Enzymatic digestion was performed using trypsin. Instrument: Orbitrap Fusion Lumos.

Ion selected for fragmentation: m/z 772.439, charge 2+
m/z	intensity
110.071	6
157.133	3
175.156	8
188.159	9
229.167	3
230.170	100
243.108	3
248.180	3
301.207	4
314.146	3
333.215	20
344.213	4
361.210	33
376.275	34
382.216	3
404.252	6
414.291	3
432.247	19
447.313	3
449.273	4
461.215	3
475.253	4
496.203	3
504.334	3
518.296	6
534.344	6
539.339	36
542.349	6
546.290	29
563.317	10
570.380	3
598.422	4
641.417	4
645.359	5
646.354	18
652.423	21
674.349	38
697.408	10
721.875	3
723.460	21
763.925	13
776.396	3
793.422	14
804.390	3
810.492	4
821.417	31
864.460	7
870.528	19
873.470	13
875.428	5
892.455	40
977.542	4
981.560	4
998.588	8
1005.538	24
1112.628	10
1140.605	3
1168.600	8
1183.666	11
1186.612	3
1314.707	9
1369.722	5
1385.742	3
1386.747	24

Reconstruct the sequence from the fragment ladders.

With m/z 772.439 and charge 2+, the precursor has a neutral mass of 1542.863 Da.

y series, reading in from the C-terminus, initial value water plus a proton (19.018):
y1 376.275: +357.257 = K(+229.16)
y2 539.339: +163.064 = Y
y3 652.423: +113.084 = L/I
y4 723.460: +71.037 = A
y5 870.528: +147.068 = F
y6 998.588: +128.060 = Q
y7 1112.628: +114.040 = N
y8 1183.666: +71.038 = A
Gap from the last y ion to MH+: 360.20 = M with the terminal +229.16

Reading from the N-terminal end, the b series starts at a proton (1.007):
b1 361.210: +360.203 = M with the terminal +229.16
b2 432.247: +71.037 = A
b3 546.290: +114.043 = N
b4 674.349: +128.059 = Q
b5 821.417: +147.068 = F
b6 892.455: +71.038 = A
b7 1005.538: +113.083 = L/I
b8 1168.600: +163.062 = Y
Remainder from the last b ion to MH+ minus water: 357.26 = K(+229.16)

Peptide: (tmt)-MANQFALYK(tmt) | calculated mass: 1542.863 Da. Caveat: nothing in these steps tells L from I.

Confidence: 99%
Peak annotations: 230.170 [tag ion], 243.108 [internal-NQ], 314.146 [internal-ANQ], 333.215 [a1], 361.210 [b1], 376.275 [y1], 404.252 [a2], 432.247 [b2], 461.215 [internal-ANQF], 518.296 [a3], 539.339 [y2], 546.290 [b3], 646.354 [a4], 652.423 [y3], 674.349 [b4], 723.460 [y4], 763.925 [parent-NH3++], 793.422 [a5], 804.390 [b5-NH3], 821.417 [b5], 864.460 [a6], 870.528 [y5], 875.428 [b6-NH3], 892.455 [b6], 977.542 [a7], 981.560 [y6-NH3], 998.588 [y6], 1005.538 [b7], 1112.628 [y7], 1140.605 [a8], 1168.600 [b8], 1183.666 [y8]